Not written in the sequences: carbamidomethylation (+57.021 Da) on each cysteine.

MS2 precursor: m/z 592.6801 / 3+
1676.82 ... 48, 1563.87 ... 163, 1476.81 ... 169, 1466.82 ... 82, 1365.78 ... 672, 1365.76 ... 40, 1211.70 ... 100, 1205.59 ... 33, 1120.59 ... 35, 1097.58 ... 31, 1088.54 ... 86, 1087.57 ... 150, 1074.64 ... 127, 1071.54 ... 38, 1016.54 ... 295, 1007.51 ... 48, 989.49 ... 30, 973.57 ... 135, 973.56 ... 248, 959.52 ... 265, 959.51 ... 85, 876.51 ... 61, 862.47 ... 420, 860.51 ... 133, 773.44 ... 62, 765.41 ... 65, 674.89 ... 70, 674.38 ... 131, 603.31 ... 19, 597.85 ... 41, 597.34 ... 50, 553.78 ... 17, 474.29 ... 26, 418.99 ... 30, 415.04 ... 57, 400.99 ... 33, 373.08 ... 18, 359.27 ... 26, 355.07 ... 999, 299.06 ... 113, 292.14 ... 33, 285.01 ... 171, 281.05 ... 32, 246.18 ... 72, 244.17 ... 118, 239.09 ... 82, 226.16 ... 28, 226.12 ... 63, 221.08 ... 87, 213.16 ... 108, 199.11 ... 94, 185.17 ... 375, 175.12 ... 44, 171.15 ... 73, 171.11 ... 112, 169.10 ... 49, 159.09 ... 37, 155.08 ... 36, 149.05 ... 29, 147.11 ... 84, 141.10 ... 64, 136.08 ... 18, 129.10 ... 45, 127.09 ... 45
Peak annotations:
147.11	y1+
246.18	y2+
359.27	y3+
860.51	y8+
1074.64	y10+
1211.70	y11+
1365.78	y13+
1466.82	y14+
1563.87	y15+
213.16	b2+
129.10	y1-H2O+
674.38	y13-H2O++
773.44	y15-H2O++
185.17	a2+
292.14	internal PGH
Call: VIPTPGHTLSDVTVIVK (confidence 0.90); else VIPTPGHTLSDVTVLVK (confidence 0.10)
I/L variants: identical fragment masses.
Modifications: none; Intensity explained: 31%; Precursor neutral mass: 1775.018 Da; Order not fixed by the main ion series: V1-I2, P5-G6, T8-L9, S10-V14

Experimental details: Organisms in this study: Spodoptera frugiperda and Trichoplusia ni. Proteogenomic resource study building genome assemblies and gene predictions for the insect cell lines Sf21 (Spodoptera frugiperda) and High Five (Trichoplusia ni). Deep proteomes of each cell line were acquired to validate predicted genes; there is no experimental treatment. Recorded for this sample: strain: High Five; material: cells; extract: tryptic peptides, high pH reversed-phase prefractionated; method: MaxQuant Andromeda peak list, HCD FTMS. For digestion, trypsin was used. Note that fragments of known charge are reported as if singly charged.